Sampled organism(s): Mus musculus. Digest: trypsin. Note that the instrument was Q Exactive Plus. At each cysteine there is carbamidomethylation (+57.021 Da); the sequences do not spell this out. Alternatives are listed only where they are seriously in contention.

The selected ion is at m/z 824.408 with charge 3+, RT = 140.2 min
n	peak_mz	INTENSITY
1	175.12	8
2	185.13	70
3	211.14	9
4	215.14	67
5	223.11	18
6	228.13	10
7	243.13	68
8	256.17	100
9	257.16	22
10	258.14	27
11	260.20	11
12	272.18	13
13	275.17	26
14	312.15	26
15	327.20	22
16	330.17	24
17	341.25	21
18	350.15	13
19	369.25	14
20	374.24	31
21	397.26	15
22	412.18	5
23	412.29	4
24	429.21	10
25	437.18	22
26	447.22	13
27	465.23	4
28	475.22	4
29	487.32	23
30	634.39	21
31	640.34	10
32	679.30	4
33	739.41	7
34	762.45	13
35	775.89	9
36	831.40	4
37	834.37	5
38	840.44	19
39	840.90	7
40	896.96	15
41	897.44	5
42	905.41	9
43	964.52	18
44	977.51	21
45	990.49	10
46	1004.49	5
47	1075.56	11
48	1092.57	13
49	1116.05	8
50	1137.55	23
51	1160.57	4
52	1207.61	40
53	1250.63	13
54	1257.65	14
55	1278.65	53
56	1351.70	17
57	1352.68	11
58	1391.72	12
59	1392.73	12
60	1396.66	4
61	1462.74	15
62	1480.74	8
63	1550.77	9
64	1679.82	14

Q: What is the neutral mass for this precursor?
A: Computed: 2470.202 Da. Method: (m/z − 1.00728) × 3.

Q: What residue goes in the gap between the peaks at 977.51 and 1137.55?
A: The match is cysteine (C) with carbamidomethylation: gap 160.04, residue mass 160.03.

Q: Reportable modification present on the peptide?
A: No, there is none to report.

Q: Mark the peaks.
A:
260.20,y2
397.26,y3
640.34,y5
739.41,y6
977.51,y8
1137.55,y9
1250.63,y10
1550.77,y13
775.89,y13++
1679.82,y14
896.96,y15++
243.13,b2
330.17,b3
679.30,b5
831.40,y14-H2O++
312.15,b3-H2O
475.22,b4-H2O
215.14,a2
429.21,int WIE
437.18,int SYW

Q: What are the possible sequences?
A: LESYWIEAQTLCHTVNEHLK
ID confidence: 99%

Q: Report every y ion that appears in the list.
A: y2, y3, y5, y6, y8, y9, y10, y13, y14 and y15.